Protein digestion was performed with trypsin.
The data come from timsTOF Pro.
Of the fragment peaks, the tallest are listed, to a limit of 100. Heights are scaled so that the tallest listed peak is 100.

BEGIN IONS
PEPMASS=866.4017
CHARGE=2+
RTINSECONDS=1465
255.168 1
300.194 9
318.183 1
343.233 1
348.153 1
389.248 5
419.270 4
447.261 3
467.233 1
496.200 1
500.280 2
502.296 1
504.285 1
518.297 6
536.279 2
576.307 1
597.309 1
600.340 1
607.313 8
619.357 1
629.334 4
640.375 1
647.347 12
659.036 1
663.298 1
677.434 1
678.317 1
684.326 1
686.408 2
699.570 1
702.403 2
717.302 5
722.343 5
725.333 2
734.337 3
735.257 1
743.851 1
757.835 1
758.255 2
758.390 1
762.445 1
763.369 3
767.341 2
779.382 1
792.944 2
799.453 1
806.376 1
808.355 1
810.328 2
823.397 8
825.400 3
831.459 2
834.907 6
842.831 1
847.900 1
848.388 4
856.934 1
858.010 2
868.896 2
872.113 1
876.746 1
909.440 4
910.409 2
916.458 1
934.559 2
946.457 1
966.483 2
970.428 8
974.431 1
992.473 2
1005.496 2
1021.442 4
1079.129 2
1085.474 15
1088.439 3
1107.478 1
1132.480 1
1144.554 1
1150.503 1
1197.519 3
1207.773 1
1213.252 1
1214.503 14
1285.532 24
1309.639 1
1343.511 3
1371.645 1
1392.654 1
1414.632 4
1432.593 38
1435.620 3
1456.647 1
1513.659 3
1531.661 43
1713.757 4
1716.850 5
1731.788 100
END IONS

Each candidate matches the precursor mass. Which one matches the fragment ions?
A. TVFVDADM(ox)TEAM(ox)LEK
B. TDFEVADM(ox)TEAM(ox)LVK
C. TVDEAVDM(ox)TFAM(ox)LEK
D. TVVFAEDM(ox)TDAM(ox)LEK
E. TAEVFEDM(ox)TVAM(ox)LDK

D
The b and y ions that match come to 6 for A, 1 for B, 4 for C, 14 for D and 0 for E.

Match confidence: 0.99
Peak assignments:
m/z 389.248: y3
m/z 536.279: y4
m/z 607.313: y5
m/z 722.343: y6
m/z 823.397: y7
m/z 970.428: y8
m/z 1085.474: y9
m/z 1214.503: y10
m/z 1285.532: y11
m/z 1432.593: y12
m/z 1531.661: y13
m/z 300.194: b3
m/z 447.261: b4
m/z 518.297: b5
m/z 647.347: b6
m/z 1456.647: b13
m/z 806.376: y7-17
m/z 1150.503: y10-64
m/z 1513.659: y13-18
m/z 757.835: y13-17(2+)
m/z 500.280: b5-18
m/z 629.334: b6-18
m/z 946.457: b9-64
m/z 1107.478: b10-18
m/z 419.270: a4
m/z 1731.788: p
m/z 318.183: VFA internal